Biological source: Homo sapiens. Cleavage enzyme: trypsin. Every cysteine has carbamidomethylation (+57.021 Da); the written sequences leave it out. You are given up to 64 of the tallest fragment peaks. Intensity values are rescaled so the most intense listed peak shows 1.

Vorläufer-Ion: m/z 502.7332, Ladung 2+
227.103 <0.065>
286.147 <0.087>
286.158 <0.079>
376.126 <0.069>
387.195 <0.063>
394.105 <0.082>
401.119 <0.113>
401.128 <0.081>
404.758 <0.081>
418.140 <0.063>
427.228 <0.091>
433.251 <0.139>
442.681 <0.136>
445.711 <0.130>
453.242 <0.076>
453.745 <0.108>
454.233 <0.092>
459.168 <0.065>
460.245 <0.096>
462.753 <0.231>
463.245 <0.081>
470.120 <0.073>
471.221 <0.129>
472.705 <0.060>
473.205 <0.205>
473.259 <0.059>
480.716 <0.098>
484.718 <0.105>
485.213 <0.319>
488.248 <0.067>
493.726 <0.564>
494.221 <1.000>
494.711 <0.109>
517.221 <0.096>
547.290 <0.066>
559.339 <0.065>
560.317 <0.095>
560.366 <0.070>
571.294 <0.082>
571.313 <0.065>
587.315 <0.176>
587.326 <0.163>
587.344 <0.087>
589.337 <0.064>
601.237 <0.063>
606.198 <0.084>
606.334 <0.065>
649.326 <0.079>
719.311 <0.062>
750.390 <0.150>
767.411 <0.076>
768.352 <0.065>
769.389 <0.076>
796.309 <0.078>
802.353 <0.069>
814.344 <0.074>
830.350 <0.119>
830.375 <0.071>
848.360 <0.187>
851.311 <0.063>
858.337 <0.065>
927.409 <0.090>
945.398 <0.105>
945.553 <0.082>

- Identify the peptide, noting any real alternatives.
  {"RETTVY[Phospho]R": "confident, 99%"}

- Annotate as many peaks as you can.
  b2 at 286.147, b3 at 387.195, y2-NH3 at 401.119, prec-H3PO4 2+ at 453.745, b4-NH3 at 471.221, b4 at 488.248, prec-H2O 2+ at 493.726, prec-NH3 2+ at 494.221, y3 at 517.221, b5 at 587.315, y4-NH3 at 601.237, y5 at 719.311, a6 at 802.353, b6 at 830.350, y6 at 848.360

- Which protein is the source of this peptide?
  Surfeit locus protein 2 (SURF2, Q15527), residues 215 to 221.

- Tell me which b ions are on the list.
  b2, b3, b4, b5 and b6.

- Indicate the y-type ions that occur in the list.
  y3, y5 and y6.

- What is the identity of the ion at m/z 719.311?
  m/z 719.311: y5, the last 5 residues (TTVYR), charge 1+.